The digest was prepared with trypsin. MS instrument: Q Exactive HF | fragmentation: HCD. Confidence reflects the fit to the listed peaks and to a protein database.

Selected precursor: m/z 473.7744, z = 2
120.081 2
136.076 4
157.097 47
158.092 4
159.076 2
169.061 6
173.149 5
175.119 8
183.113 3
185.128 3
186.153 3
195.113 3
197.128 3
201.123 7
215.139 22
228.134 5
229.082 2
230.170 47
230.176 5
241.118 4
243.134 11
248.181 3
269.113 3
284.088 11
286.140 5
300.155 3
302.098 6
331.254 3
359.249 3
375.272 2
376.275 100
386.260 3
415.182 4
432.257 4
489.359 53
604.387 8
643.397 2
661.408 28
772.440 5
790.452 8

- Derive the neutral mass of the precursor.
  945.534 Da, where the mass equals 2 times (m/z − 1.00728).

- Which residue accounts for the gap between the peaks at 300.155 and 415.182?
  The step is 115.027; aspartate (D) has residue mass 115.027 and matches it.

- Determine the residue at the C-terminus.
  Lysine, i.e. K.

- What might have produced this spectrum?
  [Acetyl]-SGLDGVK[TMT6plex]
Certainty: 95%

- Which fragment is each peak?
  a2	159.076
b2-H2O	169.061
intact tag	230.170
int(GLD)	286.140
b3	300.155
y1-NH3	359.249
y1	376.275
b4	415.182

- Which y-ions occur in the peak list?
  y1.

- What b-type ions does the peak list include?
  b3 and b4.